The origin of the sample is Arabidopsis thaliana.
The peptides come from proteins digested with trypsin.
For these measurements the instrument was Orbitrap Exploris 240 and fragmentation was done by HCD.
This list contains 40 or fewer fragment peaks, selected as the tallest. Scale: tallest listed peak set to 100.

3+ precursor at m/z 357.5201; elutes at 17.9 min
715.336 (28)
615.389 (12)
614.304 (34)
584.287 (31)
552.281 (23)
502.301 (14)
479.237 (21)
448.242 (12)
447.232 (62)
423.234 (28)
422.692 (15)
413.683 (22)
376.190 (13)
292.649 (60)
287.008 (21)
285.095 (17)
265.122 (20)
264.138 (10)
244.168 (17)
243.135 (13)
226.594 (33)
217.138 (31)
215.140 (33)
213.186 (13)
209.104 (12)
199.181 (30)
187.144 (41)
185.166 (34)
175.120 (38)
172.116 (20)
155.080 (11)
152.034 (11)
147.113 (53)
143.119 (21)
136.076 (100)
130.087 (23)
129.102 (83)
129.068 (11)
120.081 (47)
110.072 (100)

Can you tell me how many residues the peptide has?
Its length is 9 residues.

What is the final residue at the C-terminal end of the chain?
It is arginine (R).

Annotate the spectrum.
175.12 y1 +R
376.19 y3 +NS
447.23 y4 +A
584.29 y5 +H
292.65 y5^2+
715.34 y6 +M
422.69 y7^2+ +E
479.24 y8^2+ +L
413.68 y7-18^2+
199.18 a2
110.07 imm(H)

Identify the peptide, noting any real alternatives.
{"LLEMHANSR": 0.99}

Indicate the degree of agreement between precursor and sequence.
Error in ppm: +4.3 (calculated m/z 357.5186).

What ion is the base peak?
The m/z 110.072 peak is imm(H), meaning the immonium ion of histidine.

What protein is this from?
Elongation factor G, chloroplastic (CPEFG, Q9SI75), residues 442 to 450 (shared; other genes: 3).

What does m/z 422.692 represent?
Ion: y7^2+. m/z: 422.692. Corresponds to the last 7 residues (EMHANSR), charge 2+.